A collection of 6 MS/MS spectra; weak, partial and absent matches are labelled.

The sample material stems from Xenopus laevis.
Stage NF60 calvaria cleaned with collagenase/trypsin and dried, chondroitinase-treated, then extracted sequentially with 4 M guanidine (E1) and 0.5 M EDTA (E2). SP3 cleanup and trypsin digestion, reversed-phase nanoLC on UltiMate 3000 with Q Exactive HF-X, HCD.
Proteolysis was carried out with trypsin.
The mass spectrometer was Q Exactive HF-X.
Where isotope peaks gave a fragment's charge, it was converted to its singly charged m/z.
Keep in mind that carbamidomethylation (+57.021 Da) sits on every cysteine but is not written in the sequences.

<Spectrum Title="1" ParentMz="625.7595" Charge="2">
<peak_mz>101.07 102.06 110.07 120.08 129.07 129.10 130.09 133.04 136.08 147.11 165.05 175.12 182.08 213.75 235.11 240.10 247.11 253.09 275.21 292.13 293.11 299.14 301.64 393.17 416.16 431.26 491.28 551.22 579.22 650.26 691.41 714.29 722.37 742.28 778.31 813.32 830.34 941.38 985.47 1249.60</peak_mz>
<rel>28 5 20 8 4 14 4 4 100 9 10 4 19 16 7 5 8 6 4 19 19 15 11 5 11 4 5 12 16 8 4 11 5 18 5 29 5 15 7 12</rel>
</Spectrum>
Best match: YYDHYAQQY, probability 99%
Mods: none; Share of listed intensity explained: 67%; Bonds covered: 5 of 8; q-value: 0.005; Measured neutral mass: 1249.504 Da; Residues the ladder does not order: Y1-H4
Peak identities: Q immonium = 101.07 | H immonium = 110.07 | Y immonium = 136.08 | y1 = 182.08 | internal YA = 235.11 | internal DH = 253.09 | y2-H2O = 292.13 | y2-NH3 = 293.11 | a2 = 299.14 | internal YDH = 416.16 | a4 = 551.22 | b4 = 579.22 | a5 = 714.29 | b5 = 742.28 | b6 = 813.32 | b7 = 941.38

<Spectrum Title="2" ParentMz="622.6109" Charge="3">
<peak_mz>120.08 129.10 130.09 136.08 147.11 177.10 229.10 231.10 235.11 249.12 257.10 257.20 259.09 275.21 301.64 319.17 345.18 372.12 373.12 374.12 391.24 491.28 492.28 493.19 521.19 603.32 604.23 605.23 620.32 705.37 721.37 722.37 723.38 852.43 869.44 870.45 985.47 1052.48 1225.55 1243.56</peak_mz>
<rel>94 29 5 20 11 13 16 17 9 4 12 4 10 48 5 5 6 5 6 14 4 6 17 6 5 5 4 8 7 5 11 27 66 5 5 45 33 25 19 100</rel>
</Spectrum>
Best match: GFYDDSKPFTCLDGSR selected as M+1, probability 45%
Measured neutral mass: 1864.811 Da (M+1 peak)
Peak identities: F immonium = 120.08 | Y immonium = 136.08 | a2 = 177.10 | y3 = 319.17 | y9 = 1052.48

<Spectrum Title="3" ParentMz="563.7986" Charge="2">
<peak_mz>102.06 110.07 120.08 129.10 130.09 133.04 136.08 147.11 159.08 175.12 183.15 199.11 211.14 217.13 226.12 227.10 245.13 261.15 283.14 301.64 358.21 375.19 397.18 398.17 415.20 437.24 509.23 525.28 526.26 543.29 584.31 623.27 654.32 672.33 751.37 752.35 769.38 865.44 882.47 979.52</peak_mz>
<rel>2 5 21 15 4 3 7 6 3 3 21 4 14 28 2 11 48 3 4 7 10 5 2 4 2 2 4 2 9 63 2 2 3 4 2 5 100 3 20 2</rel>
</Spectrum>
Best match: FPLPEPANNK, probability 99%
Mods: none; Share of listed intensity explained: 91%; Bonds covered: 8 of 9; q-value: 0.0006; Measured neutral mass: 1125.583 Da; Residues the ladder does not order: P6-A7
Peak identities: E immonium = 102.06 | F immonium = 120.08 | y1-H2O = 129.10 | y1-NH3 = 130.09 | y1 = 147.11 | internal PL-CO = 183.15 | internal PE-CO = 199.11 | internal PL = 211.14 | a2 = 217.13 | internal PE = 227.10 | b2 = 245.13 | y2 = 261.15 | internal PAN = 283.14 | b3 = 358.21 | y3 = 375.19 | internal PANN = 397.18 | internal PLPE = 437.24 | internal PEPAN = 509.23 | y5-NH3 = 526.26 | y5 = 543.29 | b5 = 584.31 | y6-H2O = 654.32 | y6 = 672.33 | y7-H2O = 751.37 | y7-NH3 = 752.35 | y7 = 769.38 | y8-NH3 = 865.44 | y8 = 882.47 | y9 = 979.52

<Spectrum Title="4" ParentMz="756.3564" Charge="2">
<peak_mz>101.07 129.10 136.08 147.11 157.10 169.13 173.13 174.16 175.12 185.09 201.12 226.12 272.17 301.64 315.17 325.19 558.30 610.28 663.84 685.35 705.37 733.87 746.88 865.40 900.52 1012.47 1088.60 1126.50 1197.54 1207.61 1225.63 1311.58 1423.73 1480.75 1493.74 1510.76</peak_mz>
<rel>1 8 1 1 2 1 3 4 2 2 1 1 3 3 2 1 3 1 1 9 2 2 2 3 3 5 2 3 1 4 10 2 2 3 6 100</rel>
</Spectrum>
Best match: TVNANFCFPNTAR, probability 90%
Mods: only the fixed ones; Share of listed intensity explained: 13%; Bonds covered: 8 of 12; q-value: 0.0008; Measured neutral mass: 1510.698 Da; Residues the ladder does not order: T1-V2, P9-A12
Peak identities: a2 = 173.13 | y1 = 175.12 | b2 = 201.12 | b3 = 315.17 | y5 = 558.30 | y6 = 705.37 | y7 = 865.40 | y8 = 1012.47 | y9 = 1126.50 | y10 = 1197.54 | y11 = 1311.58

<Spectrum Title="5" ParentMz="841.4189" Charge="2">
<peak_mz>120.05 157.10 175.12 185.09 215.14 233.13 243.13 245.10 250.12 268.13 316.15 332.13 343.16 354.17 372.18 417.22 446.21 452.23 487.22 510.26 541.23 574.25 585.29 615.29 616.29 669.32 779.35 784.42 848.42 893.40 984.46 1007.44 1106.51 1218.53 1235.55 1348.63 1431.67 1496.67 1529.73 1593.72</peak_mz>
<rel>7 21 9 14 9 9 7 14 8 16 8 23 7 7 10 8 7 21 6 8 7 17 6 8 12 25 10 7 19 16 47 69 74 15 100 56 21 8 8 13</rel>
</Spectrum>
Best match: EIEVNIPEGQEKPEA, probability 85%
Mods: none; Share of listed intensity explained: 12%; Bonds covered: 5 of 14; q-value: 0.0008; Measured neutral mass: 1680.823 Da; Residues the ladder does not order: E1-I2, V4-N5, P7-K12, P13-A15
Peak identities: a2 = 215.14 | b2 = 243.13 | y3 = 316.15 | b3-H2O = 354.17 | b3 = 372.18 | b5 = 585.29 | y9 = 984.46

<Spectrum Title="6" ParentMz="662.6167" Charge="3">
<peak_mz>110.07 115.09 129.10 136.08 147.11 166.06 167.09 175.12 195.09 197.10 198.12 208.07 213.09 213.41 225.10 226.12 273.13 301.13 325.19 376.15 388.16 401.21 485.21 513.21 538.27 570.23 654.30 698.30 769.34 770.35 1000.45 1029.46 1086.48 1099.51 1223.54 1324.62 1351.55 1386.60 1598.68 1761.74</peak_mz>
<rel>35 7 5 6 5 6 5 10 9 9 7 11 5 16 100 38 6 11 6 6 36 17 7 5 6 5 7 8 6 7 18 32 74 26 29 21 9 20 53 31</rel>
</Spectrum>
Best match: SHYPDYHGPYACHPER, probability 99%
Mods: only the fixed ones; Share of listed intensity explained: 74%; Bonds covered: 12 of 15; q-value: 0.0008; Measured neutral mass: 1984.828 Da; Residues the ladder does not order: S1-H2, P9-Y10, P14-E15
Peak identities: H immonium = 110.07 | Y immonium = 136.08 | internal HG-CO = 167.09 | y1 = 175.12 | internal HG = 195.09 | a2 = 197.10 | internal PD = 213.09 | b2 = 225.10 | internal HY-CO = 273.13 | internal HY = 301.13 | internal YPD = 376.15 | b3 = 388.16 | y3 = 401.21 | b4 = 485.21 | internal HYPD = 513.21 | y4 = 538.27 | internal PDYHG = 570.23 | y5 = 698.30 | y6 = 769.34 | y8 = 1029.46 | y9 = 1086.48 | y10 = 1223.54 | y11 = 1386.60 | y13 = 1598.68 | y14 = 1761.74